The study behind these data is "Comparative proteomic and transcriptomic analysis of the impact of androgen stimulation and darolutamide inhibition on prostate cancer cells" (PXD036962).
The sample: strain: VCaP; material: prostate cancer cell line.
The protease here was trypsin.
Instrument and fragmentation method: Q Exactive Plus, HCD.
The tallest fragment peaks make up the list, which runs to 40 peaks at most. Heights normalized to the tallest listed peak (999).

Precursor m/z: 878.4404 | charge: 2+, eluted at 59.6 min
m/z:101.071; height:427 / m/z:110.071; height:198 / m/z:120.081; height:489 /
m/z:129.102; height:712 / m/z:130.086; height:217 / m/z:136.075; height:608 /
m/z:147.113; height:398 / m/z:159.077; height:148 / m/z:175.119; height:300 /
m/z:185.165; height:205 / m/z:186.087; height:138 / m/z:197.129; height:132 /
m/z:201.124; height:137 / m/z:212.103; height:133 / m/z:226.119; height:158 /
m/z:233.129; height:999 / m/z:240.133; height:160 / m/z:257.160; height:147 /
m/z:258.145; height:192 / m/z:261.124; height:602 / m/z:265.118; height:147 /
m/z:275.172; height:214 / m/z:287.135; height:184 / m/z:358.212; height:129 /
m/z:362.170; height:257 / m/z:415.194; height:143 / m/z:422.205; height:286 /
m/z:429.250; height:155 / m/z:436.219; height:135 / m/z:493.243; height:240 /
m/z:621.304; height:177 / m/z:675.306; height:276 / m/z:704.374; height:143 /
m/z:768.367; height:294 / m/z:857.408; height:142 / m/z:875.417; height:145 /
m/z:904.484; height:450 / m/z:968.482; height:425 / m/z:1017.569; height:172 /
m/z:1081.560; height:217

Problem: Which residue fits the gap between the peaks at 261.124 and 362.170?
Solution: A difference of 101.046 is observed; it matches threonine (T), residue mass 101.048.

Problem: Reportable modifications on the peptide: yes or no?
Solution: Yes. Modification list: oxidation on M13.

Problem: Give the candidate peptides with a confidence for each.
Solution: PYTGQQISLFQAM[+15.9949]QK, 0.99

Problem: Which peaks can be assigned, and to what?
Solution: 147.113: y(1), 275.172: y(2), 422.205: y(3), 493.243: y(4), 621.304: y(5), 768.367: y(6), 968.482: y(8), 1081.560: y(9), 261.124: b(2), 362.170: b(3), 675.306: b(6), 875.417: b(8), 129.102: y(1)-18, 130.086: y(1)-17, 257.160: y(2)-18, 258.145: y(2)-17, 704.374: y(6)-64, 904.484: y(8)-64, 1017.569: y(9)-64, 857.408: b(8)-18, 233.129: a(2), 159.077: int. TG, 186.087: int. GQ, 201.124: int. IS, 265.118: int. YT, 287.135: int. TGQ, 415.194: int. TGQQ, 101.071: imm Q, 120.081: imm F, 136.075: imm Y